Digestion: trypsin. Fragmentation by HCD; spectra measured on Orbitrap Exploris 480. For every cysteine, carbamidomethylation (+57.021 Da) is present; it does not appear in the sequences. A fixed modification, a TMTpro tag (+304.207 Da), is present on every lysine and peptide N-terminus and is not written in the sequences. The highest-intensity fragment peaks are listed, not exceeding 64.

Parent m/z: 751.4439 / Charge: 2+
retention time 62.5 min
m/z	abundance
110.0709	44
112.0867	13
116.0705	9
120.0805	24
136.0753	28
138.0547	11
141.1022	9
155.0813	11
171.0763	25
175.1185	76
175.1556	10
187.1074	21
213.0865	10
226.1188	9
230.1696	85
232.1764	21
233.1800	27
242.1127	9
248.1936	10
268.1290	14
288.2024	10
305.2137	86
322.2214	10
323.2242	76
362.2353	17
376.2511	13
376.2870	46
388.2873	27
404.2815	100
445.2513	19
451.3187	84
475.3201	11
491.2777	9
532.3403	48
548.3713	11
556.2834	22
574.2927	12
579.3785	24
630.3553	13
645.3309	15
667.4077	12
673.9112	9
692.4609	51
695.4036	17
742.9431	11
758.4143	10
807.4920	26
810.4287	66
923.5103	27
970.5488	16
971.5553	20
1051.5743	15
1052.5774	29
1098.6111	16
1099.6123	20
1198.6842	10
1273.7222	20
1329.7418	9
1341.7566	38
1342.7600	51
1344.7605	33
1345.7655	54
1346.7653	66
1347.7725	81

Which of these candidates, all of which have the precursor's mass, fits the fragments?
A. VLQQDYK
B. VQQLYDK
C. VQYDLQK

Answer: C

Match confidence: 99%
Ions assigned: 136.0753 is imm. Y, 305.2137 is whole tag, 376.2870 is a1, 404.2815 is b1, 451.3187 is y1, 532.3403 is b2, 579.3785 is y2, 667.4077 is a3, 692.4609 is y3, 695.4036 is b3, 807.4920 is y4, 810.4287 is b4, 923.5103 is b5, 970.5488 is y5, 971.5553 is y5 isotope, 1051.5743 is b6, 1098.6111 is y6, 1099.6123 is y6 isotope